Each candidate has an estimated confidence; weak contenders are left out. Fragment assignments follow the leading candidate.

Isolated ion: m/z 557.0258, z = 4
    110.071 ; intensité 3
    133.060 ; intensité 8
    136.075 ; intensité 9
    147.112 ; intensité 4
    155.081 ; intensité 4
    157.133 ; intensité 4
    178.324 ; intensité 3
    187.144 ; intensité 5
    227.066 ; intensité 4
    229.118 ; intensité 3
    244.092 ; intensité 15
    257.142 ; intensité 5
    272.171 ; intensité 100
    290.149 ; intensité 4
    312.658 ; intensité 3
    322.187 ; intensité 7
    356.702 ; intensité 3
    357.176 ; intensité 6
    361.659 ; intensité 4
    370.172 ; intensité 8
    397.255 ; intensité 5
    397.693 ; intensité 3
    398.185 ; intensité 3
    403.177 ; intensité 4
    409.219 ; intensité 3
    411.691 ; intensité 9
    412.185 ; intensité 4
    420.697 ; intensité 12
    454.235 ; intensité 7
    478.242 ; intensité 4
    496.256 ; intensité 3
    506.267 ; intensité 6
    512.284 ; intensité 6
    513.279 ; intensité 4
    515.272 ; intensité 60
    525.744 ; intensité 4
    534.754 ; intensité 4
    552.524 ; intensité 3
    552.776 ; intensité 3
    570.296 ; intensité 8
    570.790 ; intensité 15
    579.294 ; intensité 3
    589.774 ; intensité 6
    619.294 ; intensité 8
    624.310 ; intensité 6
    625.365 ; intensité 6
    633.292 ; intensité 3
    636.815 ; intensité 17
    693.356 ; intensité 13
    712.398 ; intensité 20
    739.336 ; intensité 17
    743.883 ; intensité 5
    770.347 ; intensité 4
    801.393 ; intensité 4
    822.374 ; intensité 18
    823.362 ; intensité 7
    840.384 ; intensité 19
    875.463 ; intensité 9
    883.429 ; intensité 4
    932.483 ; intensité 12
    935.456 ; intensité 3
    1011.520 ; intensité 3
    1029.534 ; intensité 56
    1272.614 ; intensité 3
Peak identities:
  110.07 immonium H
  136.08 immonium Y
  147.11 y1+
  155.08 internal-PG
  157.13 a2+
  229.12 internal-ID
  244.09 internal-QD
  312.66 b6++
  322.19 b3+
  356.70 y6++
  357.18 internal-IDQ
  361.66 b7-NH3++
  370.17 b7++
  397.26 y3+
  409.22 b4+
  411.69 b8-H2O++
  412.19 b8-NH3++
  420.70 b8++
  478.24 b5-H2O+
  496.26 b5+
  506.27 y9-H2O++
  512.28 y4+
  515.27 y9++
  525.74 b10-H2O++
  534.75 b10++
  552.52 p-H2O++++
  552.78 p-H2O++++ M+1
  570.30 y10-H2O++
  570.79 y10-NH3++
  589.77 b11-H2O++
  624.31 b6+
  625.37 y5+
  633.29 internal-PGYSLD
  636.82 y11++
  693.36 y12++
  712.40 y6+
  739.34 b7+
  743.88 y13++
  801.39 y14++
  822.37 b8-H2O+
  823.36 b8-NH3+
  840.38 b8+
  875.46 y7+
  932.48 y8+
  935.46 b9-H2O+
  1011.52 y9-H2O+
  1029.53 y9+
  1272.61 y11+
Candidate sequences:
- AIHSSQDTIDQPGYSLDHIK [99%]
Chemical formula: C96H149N27O34; Mass error: -0.9 ppm; Share of listed intensity explained: 73%; Cleavages seen: 16 of 19

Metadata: Organisms in this study: Yarrowia lipolytica and Rhodotorula toruloides. Sample conditions: strain: IFO0880; material: cells; method: label-free data-dependent acquisition, Orbitrap Fusion Lumos. The protease used was trypsin. Precursors were fragmented using HCD.